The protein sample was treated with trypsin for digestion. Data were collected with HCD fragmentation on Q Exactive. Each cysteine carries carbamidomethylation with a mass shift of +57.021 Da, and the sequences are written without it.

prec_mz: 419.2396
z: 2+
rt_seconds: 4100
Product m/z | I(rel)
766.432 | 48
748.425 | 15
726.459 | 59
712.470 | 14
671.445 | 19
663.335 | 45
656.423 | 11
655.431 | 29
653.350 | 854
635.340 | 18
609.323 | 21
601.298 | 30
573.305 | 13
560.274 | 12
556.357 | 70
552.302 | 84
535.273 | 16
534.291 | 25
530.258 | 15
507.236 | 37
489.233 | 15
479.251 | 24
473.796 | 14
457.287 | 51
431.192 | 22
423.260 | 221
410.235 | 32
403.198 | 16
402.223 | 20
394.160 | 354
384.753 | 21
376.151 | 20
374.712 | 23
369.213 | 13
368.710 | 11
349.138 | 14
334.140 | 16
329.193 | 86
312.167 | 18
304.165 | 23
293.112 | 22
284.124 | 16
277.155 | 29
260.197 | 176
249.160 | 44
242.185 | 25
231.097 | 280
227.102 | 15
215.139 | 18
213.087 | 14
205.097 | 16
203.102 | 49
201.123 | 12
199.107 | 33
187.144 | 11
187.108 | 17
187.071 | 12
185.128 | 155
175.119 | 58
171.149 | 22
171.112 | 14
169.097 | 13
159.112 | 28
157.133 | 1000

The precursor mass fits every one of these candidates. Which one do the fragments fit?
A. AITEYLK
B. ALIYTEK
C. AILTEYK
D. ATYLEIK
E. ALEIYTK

Candidate A: AITEYLK. Counting the matched b and y ions gives 6 for A, 3 for B, 3 for C, 2 for D and 3 for E.

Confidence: 0.99
Fragment assignments: a2 at 157.133, b2 at 185.128, internal-IT-CO at 187.144, internal-TE-CO at 203.102, internal-TE-H2O at 213.087, internal-IT at 215.139, internal-TE at 231.097, y2-H2O at 242.185, internal-YL-CO at 249.160, y2 at 260.197, internal-YL at 277.155, internal-EY at 293.112, y6-H2O^2 at 374.712, internal-TEY-H2O at 376.151, internal-TEY at 394.160, precursor-H2O^2 at 410.235, y3 at 423.260, y4-H2O at 534.291, y4-NH3 at 535.273, y4 at 552.302, b5-H2O at 560.274, y5-H2O at 635.340, y5 at 653.350, y6-H2O at 748.425, y6 at 766.432